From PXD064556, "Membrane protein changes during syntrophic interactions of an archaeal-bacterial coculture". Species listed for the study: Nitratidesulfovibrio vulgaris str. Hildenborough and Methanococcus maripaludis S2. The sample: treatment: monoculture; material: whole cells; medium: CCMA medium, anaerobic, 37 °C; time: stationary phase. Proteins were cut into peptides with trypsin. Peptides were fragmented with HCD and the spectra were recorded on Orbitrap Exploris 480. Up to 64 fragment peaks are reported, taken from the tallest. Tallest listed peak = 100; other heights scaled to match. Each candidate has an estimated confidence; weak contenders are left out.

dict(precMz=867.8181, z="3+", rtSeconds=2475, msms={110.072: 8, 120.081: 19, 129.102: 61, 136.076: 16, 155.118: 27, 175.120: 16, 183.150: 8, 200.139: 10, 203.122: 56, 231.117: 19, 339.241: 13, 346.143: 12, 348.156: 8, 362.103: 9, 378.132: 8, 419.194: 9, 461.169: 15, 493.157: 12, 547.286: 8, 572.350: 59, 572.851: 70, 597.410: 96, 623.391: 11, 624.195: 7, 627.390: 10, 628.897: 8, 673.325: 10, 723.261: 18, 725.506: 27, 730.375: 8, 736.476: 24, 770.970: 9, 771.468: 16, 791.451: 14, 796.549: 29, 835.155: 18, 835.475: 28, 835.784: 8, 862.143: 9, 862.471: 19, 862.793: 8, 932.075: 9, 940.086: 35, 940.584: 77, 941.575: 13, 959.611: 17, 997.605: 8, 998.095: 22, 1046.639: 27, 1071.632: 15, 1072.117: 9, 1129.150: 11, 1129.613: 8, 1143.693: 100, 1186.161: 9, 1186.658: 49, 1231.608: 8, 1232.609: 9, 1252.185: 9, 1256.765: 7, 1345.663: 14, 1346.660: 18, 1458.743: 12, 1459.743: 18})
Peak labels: 175.120 y_1 +R | 597.410 y_5 | 725.506 y_6 +K | 796.549 y_7 +A | 959.611 y_8 +Y | 1046.639 y_9 +S | 1143.693 y_10 +P | 572.350 y_10++ | 1256.765 y_11 +L | 628.897 y_11++ | 770.970 y_14++ +GLN | 940.086 y_17++ +PLK | 997.605 y_18++ +D | 1186.161 y_21++ +DDF | 231.117 b_2 +VM | 346.143 b_3 +D | 461.169 b_4 +D | 723.261 b_6 +FD | 1231.608 b_11 | 1345.663 b_12 +N | 673.325 b_12++ | 1458.743 b_13 +L | 203.122 a_2 | 862.143 prec-NH3+++ | 200.139 internal AK | 339.241 internal PLK | 348.156 internal PSY | 362.103 internal MDD | 378.132 internal DDF | 419.194 internal PSYA | 493.157 internal DDFD | 547.286 internal PSYAK | 623.391 internal PLKGLN | 120.081 immonium F | 136.076 immonium Y | 572.851 y_10++ isotope | 771.468 y_14++ isotope | 862.471 prec-NH3+++ isotope | 940.584 y_17++ isotope | 1232.609 b_11 isotope | 1346.660 b_12 isotope | 1459.743 b_13 isotope
Leading candidate: VMDDFDPLKGLNLPSYAKPIVLR
Confidence in the match: 0.90
Mods: none; Monoisotopic mass: 2600.4036 Da; Mass error: +11.1 ppm; Backbone bonds with an ion: 15 of 22; From protein: Aspartate-semialdehyde dehydrogenase (asd, Q6LXG0); Location: 264-286; Organism: Methanococcus maripaludis; Measured neutral mass: 2600.432 Da; Order taken from the database: V1-M2, P7-K9, G10-L11, P19-L22